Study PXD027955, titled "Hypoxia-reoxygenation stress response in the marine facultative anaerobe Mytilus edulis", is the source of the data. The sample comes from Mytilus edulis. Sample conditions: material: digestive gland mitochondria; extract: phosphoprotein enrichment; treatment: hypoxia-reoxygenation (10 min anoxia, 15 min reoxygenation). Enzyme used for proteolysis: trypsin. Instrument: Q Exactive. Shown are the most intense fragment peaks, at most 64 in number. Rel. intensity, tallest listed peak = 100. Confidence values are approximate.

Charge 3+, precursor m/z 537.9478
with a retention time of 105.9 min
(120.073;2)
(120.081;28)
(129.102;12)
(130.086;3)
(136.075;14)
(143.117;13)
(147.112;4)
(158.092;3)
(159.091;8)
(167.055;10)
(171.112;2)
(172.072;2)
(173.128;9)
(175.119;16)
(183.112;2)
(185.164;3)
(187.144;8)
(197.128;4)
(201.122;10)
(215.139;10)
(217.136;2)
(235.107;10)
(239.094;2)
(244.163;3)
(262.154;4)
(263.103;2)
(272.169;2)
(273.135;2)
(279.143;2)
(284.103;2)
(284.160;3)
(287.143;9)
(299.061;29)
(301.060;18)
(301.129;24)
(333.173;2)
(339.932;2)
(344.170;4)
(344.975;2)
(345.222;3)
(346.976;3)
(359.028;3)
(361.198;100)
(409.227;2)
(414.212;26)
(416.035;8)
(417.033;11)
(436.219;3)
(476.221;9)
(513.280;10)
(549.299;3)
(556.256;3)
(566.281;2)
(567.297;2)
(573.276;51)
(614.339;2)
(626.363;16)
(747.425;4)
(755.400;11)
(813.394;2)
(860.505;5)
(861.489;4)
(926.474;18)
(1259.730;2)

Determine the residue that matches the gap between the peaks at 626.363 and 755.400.
They sit 129.037 apart, and that matches glutamate (E) (residue mass 129.043).

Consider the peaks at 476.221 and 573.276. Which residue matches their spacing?
A difference of 97.055 is observed; it matches proline (P), residue mass 97.053.

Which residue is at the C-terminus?
That is arginine (R).

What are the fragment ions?
175.12 [y1 +R]; 361.20 [y2 +W]; 476.22 [y3 +D]; 573.28 [y4 +P]; 287.14 [y4^2]; 301.13 [b2 +YH]; 414.21 [b3 +L]; 513.28 [b4 +V]; 626.36 [b5 +L]; 755.40 [b6 +E]; 926.47 [b8 +NG]; 158.09 [y1-NH3]; 344.17 [y2-NH3]; 556.26 [y4-NH3]; 273.14 [a2]; 143.12 [int. GL-CO]; 171.11 [int. GL]; 172.07 [int. NG]; 136.08 [immonium Y]; 159.09 [immonium W]

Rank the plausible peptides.
YHLVLENGLPDWR (firm, 99%)

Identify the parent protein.
DNAJC1 (MEDL_8328, A0A8S3Q895), residues 101 to 113.